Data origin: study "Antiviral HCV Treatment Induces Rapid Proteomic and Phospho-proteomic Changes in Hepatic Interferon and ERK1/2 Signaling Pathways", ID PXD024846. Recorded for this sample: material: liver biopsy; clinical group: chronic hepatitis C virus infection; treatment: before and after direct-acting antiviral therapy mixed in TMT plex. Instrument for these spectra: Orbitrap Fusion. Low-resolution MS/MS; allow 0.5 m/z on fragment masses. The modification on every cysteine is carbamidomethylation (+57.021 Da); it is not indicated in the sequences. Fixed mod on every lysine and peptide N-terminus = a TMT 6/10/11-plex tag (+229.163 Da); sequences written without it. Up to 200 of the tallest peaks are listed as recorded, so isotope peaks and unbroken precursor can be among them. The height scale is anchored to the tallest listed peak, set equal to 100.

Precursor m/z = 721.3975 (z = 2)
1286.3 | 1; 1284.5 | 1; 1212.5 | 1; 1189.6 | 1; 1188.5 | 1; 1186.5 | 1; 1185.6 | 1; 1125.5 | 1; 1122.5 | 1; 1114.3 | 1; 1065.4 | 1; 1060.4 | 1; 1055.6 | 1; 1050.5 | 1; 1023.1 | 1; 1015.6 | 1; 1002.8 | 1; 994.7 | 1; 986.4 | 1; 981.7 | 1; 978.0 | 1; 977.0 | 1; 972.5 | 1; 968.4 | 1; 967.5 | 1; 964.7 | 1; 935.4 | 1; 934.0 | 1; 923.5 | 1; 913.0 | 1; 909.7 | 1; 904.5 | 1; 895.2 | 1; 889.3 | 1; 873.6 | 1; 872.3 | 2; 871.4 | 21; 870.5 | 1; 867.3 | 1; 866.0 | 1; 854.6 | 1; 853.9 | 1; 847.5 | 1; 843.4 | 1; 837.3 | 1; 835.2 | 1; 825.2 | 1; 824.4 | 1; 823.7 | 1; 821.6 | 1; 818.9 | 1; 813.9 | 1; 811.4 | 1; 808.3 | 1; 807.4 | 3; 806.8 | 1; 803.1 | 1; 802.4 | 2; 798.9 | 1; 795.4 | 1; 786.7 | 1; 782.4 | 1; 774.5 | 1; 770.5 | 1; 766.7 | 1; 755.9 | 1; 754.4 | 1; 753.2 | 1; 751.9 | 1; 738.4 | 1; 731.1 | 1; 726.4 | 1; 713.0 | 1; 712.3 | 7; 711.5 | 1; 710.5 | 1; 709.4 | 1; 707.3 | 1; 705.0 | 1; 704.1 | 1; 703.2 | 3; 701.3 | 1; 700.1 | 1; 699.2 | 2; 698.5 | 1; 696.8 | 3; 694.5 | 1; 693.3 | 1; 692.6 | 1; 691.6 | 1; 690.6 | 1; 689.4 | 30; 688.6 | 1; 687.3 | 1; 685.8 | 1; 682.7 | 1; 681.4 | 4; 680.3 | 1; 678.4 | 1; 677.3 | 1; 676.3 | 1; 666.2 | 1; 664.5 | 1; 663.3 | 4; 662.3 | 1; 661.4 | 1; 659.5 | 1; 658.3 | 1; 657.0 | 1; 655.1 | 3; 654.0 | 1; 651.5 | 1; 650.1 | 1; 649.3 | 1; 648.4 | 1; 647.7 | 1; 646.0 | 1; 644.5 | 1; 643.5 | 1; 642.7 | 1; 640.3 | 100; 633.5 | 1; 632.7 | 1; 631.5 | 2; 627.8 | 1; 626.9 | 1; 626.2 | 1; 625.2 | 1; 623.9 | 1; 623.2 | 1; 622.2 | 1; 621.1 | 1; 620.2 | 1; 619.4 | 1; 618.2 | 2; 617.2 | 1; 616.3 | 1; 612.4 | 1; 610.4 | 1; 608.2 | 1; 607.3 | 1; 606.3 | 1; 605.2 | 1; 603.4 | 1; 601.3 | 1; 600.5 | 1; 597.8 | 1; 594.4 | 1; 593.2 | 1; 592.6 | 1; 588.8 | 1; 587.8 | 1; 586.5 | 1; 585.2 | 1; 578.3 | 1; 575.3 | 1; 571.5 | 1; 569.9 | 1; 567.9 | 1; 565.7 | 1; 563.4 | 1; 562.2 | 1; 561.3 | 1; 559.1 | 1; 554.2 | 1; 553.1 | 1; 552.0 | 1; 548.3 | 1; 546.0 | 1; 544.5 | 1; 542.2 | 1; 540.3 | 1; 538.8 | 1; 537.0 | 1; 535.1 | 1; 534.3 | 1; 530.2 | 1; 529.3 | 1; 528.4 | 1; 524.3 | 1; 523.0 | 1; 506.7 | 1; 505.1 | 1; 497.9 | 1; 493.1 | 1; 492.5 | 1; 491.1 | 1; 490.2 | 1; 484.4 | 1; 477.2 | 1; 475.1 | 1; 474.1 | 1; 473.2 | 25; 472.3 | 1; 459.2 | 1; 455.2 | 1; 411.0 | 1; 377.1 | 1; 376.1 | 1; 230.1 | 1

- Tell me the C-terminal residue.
  Lysine, written K.

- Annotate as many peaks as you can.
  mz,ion
473.2,y2
474.1,y2 isotope
618.2,b3
640.3,y3
689.4,b4
712.3,prec-H2O++
807.4,y5-NH3
808.3,y5-NH3 isotope
871.4,b6-H3PO4
872.3,b6-H3PO4 isotope

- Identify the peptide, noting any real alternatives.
  M[Oxidation]LQAIS[Phospho]PK
Estimated confidence: strong
Next best: n/a

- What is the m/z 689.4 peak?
  The peak at m/z 689.4 comes from b4, that is, the first 4 residues (MLQA), charge 1+.

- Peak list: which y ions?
  y2 and y3.